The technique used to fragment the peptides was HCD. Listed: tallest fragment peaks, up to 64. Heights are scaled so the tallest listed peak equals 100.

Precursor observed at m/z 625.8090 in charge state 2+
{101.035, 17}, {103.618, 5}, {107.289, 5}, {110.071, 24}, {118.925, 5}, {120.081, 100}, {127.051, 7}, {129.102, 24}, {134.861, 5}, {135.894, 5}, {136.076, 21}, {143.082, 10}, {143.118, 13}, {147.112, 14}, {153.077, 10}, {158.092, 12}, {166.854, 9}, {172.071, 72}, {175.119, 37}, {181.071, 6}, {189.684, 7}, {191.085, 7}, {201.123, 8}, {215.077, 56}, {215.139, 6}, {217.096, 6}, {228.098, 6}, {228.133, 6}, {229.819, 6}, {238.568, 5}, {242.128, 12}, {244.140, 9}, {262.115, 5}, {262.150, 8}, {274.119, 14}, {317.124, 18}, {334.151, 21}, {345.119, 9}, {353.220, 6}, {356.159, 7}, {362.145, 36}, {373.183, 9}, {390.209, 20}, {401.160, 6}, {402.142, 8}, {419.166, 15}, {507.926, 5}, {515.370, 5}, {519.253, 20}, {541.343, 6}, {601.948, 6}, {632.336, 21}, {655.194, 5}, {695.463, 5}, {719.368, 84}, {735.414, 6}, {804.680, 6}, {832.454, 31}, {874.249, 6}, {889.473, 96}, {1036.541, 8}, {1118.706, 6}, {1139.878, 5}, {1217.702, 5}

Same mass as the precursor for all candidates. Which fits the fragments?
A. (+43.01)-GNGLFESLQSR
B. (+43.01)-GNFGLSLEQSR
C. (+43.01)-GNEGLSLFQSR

Candidate B, (+43.01)-GNFGLSLEQSR. Matched fragment ions of the b and y series: 7 for A, 13 for B and 6 for C.

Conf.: 0.99
Peaks accounted for: 101.035 (b1); 120.081 (Imm-F); 158.092 (y1-NH3); 175.119 (y1); 201.123 (int LS); 215.077 (b2); 244.140 (y2-H2O); 262.150 (y2); 334.151 (a3); 345.119 (b3-NH3); 362.145 (b3); 373.183 (y3-NH3); 390.209 (y3); 401.160 (b4-H2O); 402.142 (b4-NH3); 419.166 (b4); 519.253 (y4); 632.336 (y5); 719.368 (y6); 832.454 (y7); 889.473 (y8); 1036.541 (y9)